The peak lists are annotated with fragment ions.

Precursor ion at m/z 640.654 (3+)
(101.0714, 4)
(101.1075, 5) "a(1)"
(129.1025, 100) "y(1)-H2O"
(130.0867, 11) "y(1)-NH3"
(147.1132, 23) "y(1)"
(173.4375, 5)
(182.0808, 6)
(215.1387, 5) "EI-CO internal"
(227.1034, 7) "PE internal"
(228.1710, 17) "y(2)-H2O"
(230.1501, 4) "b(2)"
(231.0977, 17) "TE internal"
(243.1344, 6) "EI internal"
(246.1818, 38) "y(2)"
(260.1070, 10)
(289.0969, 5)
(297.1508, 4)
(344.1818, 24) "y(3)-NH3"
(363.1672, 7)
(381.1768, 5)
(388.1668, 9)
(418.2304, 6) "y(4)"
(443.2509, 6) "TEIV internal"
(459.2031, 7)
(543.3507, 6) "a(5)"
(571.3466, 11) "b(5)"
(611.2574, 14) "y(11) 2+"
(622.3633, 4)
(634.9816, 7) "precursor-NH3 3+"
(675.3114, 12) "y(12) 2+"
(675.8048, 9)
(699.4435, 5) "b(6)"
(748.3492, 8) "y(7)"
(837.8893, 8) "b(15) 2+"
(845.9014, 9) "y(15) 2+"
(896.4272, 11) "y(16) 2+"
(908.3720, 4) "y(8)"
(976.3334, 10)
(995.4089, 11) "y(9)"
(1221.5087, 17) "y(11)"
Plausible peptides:
* KTEIVKPESC(+57.02)SNEGDVK - 99%
Mods: carbamidomethylation on C10
Calculated mass: 1918.9306 Da
Share of listed intensity explained: 82%
Backbone bonds with an ion: 10 of 16
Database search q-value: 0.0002
Observed mass: 1918.940 Da

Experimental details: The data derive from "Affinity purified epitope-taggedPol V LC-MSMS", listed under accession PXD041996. Species sampled: Arabidopsis thaliana. Experimental condition: strain: T87 cell line; material: cultured cells; genotype: stably expressing 3xFLAG-10xHis-NRPE1 and GFP; extract: anti-FLAG affinity purified Pol V complex; medium: JPL3 medium. The enzyme used for digestion was trypsin. Measured on Q Exactive (HCD).